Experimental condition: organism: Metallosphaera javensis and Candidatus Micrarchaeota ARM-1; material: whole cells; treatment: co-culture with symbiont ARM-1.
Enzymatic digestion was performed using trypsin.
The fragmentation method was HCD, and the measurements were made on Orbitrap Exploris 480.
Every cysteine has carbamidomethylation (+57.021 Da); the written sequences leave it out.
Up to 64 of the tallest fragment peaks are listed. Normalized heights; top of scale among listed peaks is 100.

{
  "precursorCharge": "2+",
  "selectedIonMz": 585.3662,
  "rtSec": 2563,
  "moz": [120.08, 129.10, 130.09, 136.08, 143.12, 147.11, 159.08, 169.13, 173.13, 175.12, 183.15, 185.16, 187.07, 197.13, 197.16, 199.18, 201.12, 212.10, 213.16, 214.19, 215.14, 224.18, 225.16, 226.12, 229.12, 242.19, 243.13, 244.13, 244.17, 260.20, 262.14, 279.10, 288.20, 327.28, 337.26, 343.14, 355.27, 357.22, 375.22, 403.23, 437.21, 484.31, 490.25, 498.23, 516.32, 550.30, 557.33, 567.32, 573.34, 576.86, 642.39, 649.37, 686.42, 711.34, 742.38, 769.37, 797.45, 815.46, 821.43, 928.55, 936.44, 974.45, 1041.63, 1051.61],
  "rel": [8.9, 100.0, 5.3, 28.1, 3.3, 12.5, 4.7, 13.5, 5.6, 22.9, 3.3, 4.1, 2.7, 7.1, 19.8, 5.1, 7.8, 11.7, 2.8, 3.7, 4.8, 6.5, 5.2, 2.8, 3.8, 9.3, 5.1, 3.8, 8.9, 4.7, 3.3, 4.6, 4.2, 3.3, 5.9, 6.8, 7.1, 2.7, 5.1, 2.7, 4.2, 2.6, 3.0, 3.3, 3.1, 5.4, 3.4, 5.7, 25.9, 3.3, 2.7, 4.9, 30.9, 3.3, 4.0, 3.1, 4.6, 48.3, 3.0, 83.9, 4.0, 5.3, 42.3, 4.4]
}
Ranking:
1. KLIELGLVER (near certain, 99%)
Elemental formula: C53H96N14O15
Monoisotopic mass: 1168.7180 Da
Mass error: -0.1 ppm
Intensity explained: 50%
Bonds covered: 8 of 9
Ion assignments: 175.12 y_1, 185.16 int LV-CO, 201.12 int VE-CO, 213.16 int LV, 214.19 a_2, 215.14 int IE-CO, 224.18 b_2-H2O, 225.16 b_2-NH3, 229.12 int VE, 242.19 b_2, 243.13 int IE, 327.28 a_3, 337.26 b_3-H2O, 355.27 b_3, 403.23 y_3, 484.31 b_4, 516.32 y_4, 573.34 y_5, 686.42 y_6, 797.45 y_7-H2O, 815.46 y_7, 928.55 y_8, 1041.63 y_9